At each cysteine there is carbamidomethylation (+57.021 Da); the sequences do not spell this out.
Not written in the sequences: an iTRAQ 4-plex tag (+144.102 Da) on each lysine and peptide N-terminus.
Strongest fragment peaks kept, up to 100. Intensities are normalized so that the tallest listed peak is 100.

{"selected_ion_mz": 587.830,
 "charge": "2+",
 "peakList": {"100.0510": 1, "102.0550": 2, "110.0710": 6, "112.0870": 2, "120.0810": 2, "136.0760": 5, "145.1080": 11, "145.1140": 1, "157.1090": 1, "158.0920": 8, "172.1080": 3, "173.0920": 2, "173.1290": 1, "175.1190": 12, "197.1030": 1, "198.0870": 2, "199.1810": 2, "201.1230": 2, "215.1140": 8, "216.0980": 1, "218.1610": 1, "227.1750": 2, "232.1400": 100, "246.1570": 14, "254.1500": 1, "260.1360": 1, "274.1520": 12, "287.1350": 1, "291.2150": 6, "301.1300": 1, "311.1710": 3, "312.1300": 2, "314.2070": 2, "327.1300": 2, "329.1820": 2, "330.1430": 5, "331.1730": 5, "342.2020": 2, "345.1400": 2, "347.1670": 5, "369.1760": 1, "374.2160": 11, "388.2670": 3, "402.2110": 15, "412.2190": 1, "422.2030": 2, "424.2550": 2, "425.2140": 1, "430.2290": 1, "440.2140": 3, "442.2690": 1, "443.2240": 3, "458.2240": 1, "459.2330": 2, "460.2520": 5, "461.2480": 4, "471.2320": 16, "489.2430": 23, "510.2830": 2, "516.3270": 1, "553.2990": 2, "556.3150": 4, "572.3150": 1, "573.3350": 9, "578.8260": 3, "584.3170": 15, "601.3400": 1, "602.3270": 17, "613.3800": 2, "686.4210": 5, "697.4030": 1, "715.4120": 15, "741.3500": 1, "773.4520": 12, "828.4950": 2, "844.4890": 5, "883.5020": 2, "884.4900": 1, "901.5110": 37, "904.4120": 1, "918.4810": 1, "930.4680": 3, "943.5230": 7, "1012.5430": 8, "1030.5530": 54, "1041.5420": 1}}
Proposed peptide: EGASILLDGR (0.99)
Mods: only the fixed ones
Elemental formula: C47[13C]3H87N14[15N]O17
Explained intensity: 75%
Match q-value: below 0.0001
Protein: Methylmalonate-semialdehyde/malonate-semialdehyde dehydrogenase [acylating], mitochondrial (Aldh6a1, Q9EQ20)
Location: 377-386
Protein's organism: Mus musculus
Measured neutral mass: 1173.645 Da
Ion assignments: 102.0550: E immonium, 112.0870: R-NH3 immonium, 145.1080: whole tag, 157.1090: y1-H2O, 158.0920: y1-NH3, 173.1290: internal SI-CO, 175.1190: y1, 198.0870: internal GAS-H2O, 199.1810: internal IL-CO, 201.1230: internal SI, 215.1140: y2-NH3, 216.0980: internal GAS, 227.1750: internal IL, 232.1400: y2, 246.1570: a1, 274.1520: b1, 314.2070: internal SIL, 329.1820: internal GASI, 330.1430: y3-NH3, 331.1730: b2, 342.2020: internal LLD, 347.1670: y3, 374.2160: a3, 402.2110: b3, 443.2240: y4-NH3, 460.2520: y4, 461.2480: a4, 471.2320: b4-H2O, 489.2430: b4, 556.3150: y5-NH3, 573.3350: y5, 578.8260: parent-H2O 2+, 584.3170: b5-H2O, 602.3270: b5, 686.4210: y6, 697.4030: b6-H2O, 715.4120: b6, 773.4520: y7, 828.4950: b7, 844.4890: y8, 883.5020: y9-H2O, 884.4900: y9-NH3, 901.5110: y9, 943.5230: b8

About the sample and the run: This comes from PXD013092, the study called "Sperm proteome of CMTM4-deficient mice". This one is from Mus musculus. The sample: material: sperm; itraq mix: Cmtm4 knockout and wild type. The sample was digested using trypsin. Data were collected on Q Exactive.